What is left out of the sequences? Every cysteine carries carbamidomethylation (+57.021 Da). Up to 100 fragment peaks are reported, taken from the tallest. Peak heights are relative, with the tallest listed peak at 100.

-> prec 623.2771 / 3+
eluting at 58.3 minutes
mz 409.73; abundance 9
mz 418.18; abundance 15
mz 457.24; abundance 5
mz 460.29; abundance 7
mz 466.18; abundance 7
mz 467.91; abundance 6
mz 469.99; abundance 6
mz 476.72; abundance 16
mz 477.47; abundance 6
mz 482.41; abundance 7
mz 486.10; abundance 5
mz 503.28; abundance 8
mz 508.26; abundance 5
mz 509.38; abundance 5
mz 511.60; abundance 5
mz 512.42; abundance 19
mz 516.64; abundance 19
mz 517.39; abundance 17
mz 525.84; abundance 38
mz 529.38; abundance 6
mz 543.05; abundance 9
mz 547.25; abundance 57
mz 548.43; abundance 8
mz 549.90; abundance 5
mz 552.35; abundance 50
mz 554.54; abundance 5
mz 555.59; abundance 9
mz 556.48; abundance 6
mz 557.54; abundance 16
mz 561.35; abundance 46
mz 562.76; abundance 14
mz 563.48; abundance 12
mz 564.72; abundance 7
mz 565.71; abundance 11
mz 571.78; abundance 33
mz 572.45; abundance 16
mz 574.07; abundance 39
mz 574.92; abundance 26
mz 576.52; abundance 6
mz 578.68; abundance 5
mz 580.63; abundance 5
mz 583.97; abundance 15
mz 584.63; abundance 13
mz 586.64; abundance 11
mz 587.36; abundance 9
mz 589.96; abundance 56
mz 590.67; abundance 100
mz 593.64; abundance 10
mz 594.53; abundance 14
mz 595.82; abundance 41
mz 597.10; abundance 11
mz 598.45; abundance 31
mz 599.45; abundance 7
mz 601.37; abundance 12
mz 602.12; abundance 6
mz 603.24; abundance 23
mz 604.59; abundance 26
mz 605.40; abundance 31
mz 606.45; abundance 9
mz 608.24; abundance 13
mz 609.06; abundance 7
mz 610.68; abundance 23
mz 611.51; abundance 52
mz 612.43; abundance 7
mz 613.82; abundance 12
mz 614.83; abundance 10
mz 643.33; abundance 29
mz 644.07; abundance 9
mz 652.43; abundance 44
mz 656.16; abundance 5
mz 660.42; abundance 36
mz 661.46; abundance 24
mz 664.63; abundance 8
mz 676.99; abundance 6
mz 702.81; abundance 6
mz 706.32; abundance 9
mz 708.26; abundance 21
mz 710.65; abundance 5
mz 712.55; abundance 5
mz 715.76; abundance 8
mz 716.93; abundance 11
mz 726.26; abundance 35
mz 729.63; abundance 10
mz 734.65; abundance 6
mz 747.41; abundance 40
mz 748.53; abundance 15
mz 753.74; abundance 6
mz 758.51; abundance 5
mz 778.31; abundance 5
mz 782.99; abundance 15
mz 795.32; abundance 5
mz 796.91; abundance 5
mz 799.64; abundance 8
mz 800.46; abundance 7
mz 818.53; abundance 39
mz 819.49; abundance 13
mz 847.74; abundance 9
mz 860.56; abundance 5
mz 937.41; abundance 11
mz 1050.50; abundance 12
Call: RESDGT(ph)PGGLASLENER (0.50); alternatively RES(ph)DGTPGGLASLENER (0.45)
Too few site-determining ions to place the modification firmly.
Protein: Sorbin and SH3 domain-containing protein 1 (Sorbs1, Q62417) | Location: 430-446 | Protein's organism: Mus musculus | Observed mass: 1866.809 Da
Annotation (first sequence): y3 at 418.18 | y4 at 547.25 | y5 at 660.42 | y6 at 747.41 | y7 at 818.53 | y7^2 at 409.73 | y11^2 at 571.78 | b6 at 726.26 | b9 at 937.41 | b10 at 1050.50 | b10^2 at 525.84 | b11^2 at 561.35 | y5-17 at 643.33 | b6-18 at 708.26 | b11-98^2 at 512.42 | b12-18^2 at 595.82 | b13-18^2 at 652.43 | b14-98^2 at 676.99 | b15^2 or y15-18^2 at 782.99 | precursor-98^3 at 590.67 | y4 iso1 at 548.43 | y7 iso1 at 819.49

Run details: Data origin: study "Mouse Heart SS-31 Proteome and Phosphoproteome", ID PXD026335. This one is from Mus musculus. Sample conditions: material: heart; extract: phosphopeptide enrichment (Fe-IMAC); method: LTQ Orbitrap Velos, CID ion trap MS/MS. The enzyme used for digestion was trypsin. Method used for fragmentation: CID. Expect fragment mass errors of up to 0.5 m/z.